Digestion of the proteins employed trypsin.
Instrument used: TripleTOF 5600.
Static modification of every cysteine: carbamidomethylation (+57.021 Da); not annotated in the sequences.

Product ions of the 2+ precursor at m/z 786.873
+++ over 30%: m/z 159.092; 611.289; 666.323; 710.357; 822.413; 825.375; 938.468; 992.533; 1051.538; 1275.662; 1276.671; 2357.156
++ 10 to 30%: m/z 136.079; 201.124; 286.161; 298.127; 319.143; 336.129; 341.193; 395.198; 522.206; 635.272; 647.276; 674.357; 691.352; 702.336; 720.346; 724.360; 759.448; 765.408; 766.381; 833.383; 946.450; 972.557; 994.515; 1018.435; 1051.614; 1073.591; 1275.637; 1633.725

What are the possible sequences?
GDYWILDVSEGYR
P(correct): 0.99

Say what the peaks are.
136.079	immonium Y
159.092	immonium W
395.198	y3
522.206	b4
611.289	y5
635.272	b5
710.357	y6
825.375	y7
938.468	y8
1051.538	y9

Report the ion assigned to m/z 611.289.
At m/z 611.289: y5, corresponding to the last 5 residues (SEGYR), charge 1+.

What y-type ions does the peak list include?
y3, y5, y6, y7, y8 and y9.

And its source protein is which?
Outer membrane lipoprotein Blc (YA0595_11635, A0AAW4DWQ2), residues 123 to 135; number of other genes with the same peptide: 4.

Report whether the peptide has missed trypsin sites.
Missed sites: 0.